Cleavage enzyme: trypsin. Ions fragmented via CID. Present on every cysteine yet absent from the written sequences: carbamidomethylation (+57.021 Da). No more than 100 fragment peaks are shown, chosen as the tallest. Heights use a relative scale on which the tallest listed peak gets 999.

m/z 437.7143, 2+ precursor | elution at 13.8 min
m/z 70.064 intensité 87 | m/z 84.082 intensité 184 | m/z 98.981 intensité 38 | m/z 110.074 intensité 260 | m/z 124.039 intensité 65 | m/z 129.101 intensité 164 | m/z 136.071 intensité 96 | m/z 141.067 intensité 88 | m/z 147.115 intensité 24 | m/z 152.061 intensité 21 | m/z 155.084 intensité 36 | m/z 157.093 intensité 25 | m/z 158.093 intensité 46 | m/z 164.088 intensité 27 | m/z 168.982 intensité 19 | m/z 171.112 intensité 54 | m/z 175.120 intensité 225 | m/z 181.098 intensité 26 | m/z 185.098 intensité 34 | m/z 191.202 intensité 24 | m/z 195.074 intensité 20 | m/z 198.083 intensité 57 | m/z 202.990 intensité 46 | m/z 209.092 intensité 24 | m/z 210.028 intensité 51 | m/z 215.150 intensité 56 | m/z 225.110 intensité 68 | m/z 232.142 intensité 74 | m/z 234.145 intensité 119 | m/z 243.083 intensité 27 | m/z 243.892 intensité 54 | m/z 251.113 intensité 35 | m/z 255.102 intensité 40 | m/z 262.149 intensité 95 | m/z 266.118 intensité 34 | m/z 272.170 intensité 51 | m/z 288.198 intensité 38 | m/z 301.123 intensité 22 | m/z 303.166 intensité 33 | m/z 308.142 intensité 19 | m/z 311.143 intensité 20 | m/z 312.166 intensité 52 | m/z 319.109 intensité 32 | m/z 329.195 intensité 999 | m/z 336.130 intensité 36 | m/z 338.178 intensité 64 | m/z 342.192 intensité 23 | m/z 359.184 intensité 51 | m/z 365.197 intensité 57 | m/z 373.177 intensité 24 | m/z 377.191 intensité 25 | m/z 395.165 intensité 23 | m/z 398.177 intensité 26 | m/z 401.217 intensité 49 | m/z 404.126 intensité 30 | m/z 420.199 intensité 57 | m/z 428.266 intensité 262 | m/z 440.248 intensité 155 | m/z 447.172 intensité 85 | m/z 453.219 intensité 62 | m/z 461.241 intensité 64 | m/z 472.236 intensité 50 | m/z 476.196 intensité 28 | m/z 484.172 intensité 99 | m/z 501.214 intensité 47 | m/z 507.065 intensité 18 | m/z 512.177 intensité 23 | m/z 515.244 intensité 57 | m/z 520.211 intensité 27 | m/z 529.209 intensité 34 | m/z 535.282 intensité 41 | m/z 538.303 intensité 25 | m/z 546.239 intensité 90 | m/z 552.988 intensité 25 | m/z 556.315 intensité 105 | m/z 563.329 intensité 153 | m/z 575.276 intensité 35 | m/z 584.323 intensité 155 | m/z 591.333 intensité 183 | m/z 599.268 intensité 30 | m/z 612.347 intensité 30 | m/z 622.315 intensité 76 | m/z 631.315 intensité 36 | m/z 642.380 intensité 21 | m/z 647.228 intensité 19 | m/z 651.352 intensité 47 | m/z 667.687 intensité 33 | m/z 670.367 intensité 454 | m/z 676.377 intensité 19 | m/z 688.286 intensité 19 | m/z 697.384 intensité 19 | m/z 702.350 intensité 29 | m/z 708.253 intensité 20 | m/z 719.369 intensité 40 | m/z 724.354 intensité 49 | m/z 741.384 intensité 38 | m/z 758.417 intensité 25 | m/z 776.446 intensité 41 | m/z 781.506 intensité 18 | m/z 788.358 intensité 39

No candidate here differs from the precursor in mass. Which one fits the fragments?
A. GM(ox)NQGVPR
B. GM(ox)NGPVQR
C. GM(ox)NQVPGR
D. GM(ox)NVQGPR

C

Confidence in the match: confident
Peak identities: {"175.120": "y1+", "232.142": "y2+", "329.195": "y3+", "428.266": "y4+", "556.315": "y5+", "670.367": "y6+", "319.109": "b3+", "447.172": "b4+", "546.239": "b5+", "158.093": "y1-NH3+", "312.166": "y3-NH3+", "141.067": "b2-CH4SO+", "529.209": "b5-NH3+", "70.064": "imm. P"}